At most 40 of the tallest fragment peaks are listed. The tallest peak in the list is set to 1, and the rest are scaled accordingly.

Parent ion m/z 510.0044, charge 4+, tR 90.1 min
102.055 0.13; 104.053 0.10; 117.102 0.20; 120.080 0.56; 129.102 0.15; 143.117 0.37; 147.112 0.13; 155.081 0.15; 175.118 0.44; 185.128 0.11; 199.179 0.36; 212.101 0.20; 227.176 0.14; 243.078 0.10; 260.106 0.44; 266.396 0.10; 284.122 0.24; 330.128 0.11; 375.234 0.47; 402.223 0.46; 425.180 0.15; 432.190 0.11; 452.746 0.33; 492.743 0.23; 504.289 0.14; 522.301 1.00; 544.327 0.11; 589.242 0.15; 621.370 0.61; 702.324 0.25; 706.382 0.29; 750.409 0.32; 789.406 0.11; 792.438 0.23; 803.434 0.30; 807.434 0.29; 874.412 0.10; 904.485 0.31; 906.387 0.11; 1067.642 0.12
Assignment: VC[Carbamidomethyl]PTMLM[Oxidation]GLNPGEVFTVR, 90% or VC[Carbamidomethyl]PTM[Oxidation]LMGLNPGEVFTVR, 5%
Positional isomers that this scan does not fully resolve.
Mods: carbamidomethylation on C2 and oxidation on M7
Molecular formula: C88H145N23O26S3
Precursor error: -0.4 ppm
Protein match: carbonic anhydrase (AXG93_1865s1160, A0A176WG83)
Location: 189-206
Protein's organism: Marchantia polymorpha
Neutral mass: 2035.988 Da
Annotation (top candidate): 175.118 is y1 | 375.234 is y3 | 522.301 is y4 | 621.370 is y5 | 750.409 is y6 | 807.434 is y7 | 904.485 is y8 | 452.746 is y8++ | 260.106 is b2 | 589.242 is b5 | 702.324 is b6 | 906.387 is b8 | 504.289 is y4-H2O | 155.081 is internal-PG | 212.101 is internal-NP | 284.122 is internal-PGE | 432.190 is internal-M[Oxidation]GLN | 102.055 is immonium E | 104.053 is immonium M | 120.080 is immonium F

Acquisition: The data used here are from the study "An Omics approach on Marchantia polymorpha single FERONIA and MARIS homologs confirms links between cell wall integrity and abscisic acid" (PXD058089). The sample was sourced from Marchantia polymorpha. Recorded for this sample: run type: fraction series; material: thallus with rhizoids; pooled conditions: Tak-1, Tak-2, Mpfer-1, Mpmri-1; extract: strong cation exchange fractionation; fraction: SCX fraction 8. Cleavage enzyme: trypsin. Measured on Q Exactive Plus (HCD).